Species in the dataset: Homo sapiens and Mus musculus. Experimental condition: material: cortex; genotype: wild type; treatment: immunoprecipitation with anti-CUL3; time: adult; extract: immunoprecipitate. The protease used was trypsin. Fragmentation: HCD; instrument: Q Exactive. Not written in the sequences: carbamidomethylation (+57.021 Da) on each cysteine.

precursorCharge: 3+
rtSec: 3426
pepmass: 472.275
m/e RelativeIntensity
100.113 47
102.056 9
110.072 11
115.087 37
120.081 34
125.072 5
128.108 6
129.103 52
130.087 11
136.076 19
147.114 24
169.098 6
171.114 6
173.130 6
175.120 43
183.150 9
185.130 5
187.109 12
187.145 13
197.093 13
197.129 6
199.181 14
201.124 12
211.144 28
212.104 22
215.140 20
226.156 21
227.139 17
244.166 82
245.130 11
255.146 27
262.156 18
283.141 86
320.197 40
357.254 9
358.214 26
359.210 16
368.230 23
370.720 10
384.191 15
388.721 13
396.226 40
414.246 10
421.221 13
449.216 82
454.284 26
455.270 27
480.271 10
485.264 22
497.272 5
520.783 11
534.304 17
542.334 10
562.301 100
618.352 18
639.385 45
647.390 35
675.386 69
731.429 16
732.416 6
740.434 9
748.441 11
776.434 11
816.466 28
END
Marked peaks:
y1 +K: 147.114
y2 +P: 244.166
y3 +I: 357.254
y5 +NA: 542.334
y6 +P: 639.385
y6(2+): 320.197
y7 +T: 740.434
y7(2+): 370.720
b3 +RYE: 449.216
b4 +I: 562.301
b5 +L: 675.386
b6 +T: 776.434
b6(2+): 388.721
y1-18: 129.103
y1-17: 130.087
y2-18: 226.156
y2-17: 227.139
b8-18(2+): 485.264
b9-18(2+): 520.783
a3: 421.221
a4: 534.304
a5: 647.390
a6: 748.441
PNA internal: 283.141
TPNA internal: 384.191
PNAI internal: 396.226
Imm-E: 102.056
Imm-Y: 136.076
Sequence: RYEILTPNAIPK (99%)
Monoisotopic mass: 1413.7980 Da; Explained intensity: 59%; Backbone bonds with an ion: 8 of 11; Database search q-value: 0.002; Measured neutral mass: 1413.803 Da; Order taken from the database: R1-E3, N8-A9